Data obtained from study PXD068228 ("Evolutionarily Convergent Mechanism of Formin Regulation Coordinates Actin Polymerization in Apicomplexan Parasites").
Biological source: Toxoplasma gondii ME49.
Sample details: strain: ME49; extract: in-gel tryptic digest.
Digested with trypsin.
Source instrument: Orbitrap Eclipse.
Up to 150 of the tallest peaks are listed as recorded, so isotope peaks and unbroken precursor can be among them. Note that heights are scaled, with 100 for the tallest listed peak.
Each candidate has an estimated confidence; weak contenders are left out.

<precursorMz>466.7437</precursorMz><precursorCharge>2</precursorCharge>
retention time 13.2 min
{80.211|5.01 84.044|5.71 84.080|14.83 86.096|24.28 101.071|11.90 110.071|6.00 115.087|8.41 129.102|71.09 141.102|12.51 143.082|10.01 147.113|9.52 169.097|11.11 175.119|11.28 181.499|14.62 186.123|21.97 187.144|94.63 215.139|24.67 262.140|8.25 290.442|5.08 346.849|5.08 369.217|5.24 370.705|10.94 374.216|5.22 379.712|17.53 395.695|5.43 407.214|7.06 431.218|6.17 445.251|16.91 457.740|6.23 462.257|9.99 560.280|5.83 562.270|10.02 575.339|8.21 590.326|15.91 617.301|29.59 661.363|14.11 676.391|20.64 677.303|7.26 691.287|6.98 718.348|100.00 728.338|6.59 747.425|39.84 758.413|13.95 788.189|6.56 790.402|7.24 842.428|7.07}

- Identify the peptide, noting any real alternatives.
    TLTGDAQAR 99%

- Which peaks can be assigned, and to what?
  175.12 = y1 | 374.22 = y3 | 445.25 = y4 | 560.28 = y5 | 617.30 = y6 | 718.35 = y7 | 215.14 = b2 | 407.21 = y8-18^2 | 187.14 = a2 | 457.74 = precursor-18^2 | 84.04 = imm Q-17 | 86.10 = imm L/I | 101.07 = imm Q